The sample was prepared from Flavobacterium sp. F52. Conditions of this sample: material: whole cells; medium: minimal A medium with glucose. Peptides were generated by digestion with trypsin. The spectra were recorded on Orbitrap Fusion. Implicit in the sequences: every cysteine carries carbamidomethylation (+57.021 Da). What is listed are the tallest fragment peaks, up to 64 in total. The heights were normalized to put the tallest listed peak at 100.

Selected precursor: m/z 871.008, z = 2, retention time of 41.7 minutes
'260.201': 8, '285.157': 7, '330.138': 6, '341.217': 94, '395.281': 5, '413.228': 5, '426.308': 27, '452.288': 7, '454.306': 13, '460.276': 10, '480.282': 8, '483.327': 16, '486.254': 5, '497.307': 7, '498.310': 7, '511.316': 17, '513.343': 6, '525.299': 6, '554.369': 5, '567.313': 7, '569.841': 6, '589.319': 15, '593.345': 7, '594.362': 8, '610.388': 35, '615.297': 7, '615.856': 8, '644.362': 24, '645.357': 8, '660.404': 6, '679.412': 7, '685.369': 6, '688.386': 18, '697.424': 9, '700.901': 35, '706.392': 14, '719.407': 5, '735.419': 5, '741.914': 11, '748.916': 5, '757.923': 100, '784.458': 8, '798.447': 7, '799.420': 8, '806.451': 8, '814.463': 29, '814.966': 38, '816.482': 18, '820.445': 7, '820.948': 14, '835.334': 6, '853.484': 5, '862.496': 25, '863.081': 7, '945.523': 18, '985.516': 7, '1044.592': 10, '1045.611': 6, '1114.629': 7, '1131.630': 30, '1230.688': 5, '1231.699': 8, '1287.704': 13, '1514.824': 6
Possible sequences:
1) ILNLGVSVEKVEEALK - confident
Theoretical neutral mass: 1740.0033 Da; Share of listed intensity explained: 73%; Bond coverage: 13 of 15
What each peak is: 260.201 is y2, 460.276 is y4, 589.319 is y5, 688.386 is y6, 816.482 is y7, 945.523 is y8, 1044.592 is y9, 1131.630 is y10, 1230.688 is y11, 615.856 is y11^2+, 1287.704 is y12, 644.362 is y12^2+, 700.901 is y13^2+, 1514.824 is y14, 757.923 is y14^2+, 814.463 is y15^2+, 341.217 is b3, 454.306 is b4, 511.316 is b5, 610.388 is b6, 697.424 is b7, 748.916 is y14-H2O^2+, 679.412 is b7-H2O, 426.308 is a4, 483.327 is a5, 862.496 is precursor-NH3^2+, 285.157 is int. NLG, 486.254 is int. EKVE, 814.966 is y15^2+ M+1, 1231.699 is y11 M+1